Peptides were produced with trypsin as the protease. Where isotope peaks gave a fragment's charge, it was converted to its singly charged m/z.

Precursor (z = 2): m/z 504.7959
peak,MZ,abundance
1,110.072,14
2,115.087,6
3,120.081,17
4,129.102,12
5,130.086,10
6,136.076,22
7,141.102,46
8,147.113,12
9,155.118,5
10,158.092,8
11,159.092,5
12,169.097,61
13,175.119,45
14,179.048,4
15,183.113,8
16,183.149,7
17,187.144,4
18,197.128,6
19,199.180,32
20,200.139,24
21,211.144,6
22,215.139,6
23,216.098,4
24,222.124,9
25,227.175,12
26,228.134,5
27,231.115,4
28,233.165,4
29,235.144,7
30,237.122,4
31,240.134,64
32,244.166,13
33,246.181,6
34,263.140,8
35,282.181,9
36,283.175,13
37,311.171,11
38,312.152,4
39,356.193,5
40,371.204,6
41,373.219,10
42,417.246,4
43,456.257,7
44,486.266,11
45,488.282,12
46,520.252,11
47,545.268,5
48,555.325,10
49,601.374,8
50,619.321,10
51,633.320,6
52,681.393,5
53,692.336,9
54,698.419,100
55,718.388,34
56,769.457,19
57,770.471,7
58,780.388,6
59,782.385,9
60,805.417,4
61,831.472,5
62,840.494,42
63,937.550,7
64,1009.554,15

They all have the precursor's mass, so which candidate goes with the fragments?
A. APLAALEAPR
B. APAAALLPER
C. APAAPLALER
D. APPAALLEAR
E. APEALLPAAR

APAAPLALER, labeled C. The number of matched b and y ions is 5 for A, 8 for B, 10 for C, 6 for D and 4 for E.

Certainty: firm
Ion assignments:
141.102,a2
158.092,y1-NH3
169.097,b2
175.119,y1
183.149,int PL-CO
211.144,int PL
222.124,b3-H2O
240.134,b3
282.181,int APL
283.175,a4
311.171,b4
417.246,y3
488.282,y4
681.393,y6-NH3
698.419,y6
769.457,y7
840.494,y8
937.550,y9